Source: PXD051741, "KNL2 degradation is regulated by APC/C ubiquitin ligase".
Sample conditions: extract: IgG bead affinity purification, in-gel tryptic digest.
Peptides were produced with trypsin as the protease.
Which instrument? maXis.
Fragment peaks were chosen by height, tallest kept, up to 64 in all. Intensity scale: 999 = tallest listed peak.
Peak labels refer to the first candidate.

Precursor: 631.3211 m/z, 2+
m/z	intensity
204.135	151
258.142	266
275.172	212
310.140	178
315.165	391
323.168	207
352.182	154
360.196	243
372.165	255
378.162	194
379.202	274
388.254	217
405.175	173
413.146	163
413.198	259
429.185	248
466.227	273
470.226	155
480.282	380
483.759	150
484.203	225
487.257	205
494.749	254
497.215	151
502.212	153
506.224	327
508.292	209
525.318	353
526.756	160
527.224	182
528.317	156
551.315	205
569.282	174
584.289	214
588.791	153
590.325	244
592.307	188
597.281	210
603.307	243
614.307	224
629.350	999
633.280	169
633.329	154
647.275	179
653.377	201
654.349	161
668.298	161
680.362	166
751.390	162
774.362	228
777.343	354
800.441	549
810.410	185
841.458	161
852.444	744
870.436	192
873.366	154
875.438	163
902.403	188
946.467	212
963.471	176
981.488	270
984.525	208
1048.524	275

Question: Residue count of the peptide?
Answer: It has 10 residues.

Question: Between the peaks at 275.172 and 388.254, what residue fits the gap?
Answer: Gap of 113.082 observed, consistent with residue mass 113.084 for leucine or isoleucine (L/I).

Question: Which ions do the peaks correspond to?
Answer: 275.172 [y2 +QK], 388.254 [y3 +I], 525.318 [y4 +H], 653.377 [y5 +Q], 800.441 [y6 +F], 1048.524 [y8 +TM[Oxidation]], 315.165 [b3 +VNT], 258.142 [y2-NH3], 508.292 [y4-NH3], 984.525 [y8-CH4SO], 429.185 [b7-NH3++]

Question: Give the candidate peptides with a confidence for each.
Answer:
1) VNTM[Oxidation]FQHIQK, 99%

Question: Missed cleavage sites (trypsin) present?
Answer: Missed cleavages: none.

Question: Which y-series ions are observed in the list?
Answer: y2, y3, y4, y5, y6 and y8.